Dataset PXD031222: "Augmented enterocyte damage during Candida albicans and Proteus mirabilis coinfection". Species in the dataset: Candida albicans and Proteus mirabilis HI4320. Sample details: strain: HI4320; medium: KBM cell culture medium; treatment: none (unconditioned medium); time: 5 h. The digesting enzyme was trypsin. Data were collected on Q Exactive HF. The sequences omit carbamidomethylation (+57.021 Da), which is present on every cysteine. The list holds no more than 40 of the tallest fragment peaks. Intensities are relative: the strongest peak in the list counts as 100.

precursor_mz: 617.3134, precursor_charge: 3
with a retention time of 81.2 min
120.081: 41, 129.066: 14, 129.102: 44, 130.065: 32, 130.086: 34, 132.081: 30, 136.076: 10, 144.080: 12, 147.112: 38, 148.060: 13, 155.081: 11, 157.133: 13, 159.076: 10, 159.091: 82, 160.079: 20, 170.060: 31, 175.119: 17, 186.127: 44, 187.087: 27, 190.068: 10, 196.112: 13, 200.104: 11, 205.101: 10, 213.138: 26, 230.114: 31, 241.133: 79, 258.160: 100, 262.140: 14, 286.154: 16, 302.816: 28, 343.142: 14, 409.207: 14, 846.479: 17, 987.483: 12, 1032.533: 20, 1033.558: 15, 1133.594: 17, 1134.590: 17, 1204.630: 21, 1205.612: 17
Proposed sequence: WVMTQATGEARPIFDK
Chance of being right: 99%
Modified residues: none
Molecular formula: C83H128N22O24S
Calculated monoisotopic mass: 1848.9193 Da
Mass error: -0.5 ppm
Matched intensity: 49%
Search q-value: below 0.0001
Protein match: 2',3'-cyclic-nucleotide 2'-phosphodiesterase/3'-nucleotidase (cpdB, B4F2Y1)
Species: Proteus mirabilis
Residues the ladder does not order: W1-V2, M3-Q5, T7-E9, A10-I13
Peak identities:
ion	m/z
immonium F	120.08
y1-H2O	129.10
y1-NH3	130.09
y1	147.11
int. TG	159.08
immonium W	159.09
int. QA	200.10
int. TQ	230.11
a2	258.16
y2	262.14
b2	286.15
y3	409.21
y7	846.48
y10	1133.59
y10 13C	1134.59
y11	1204.63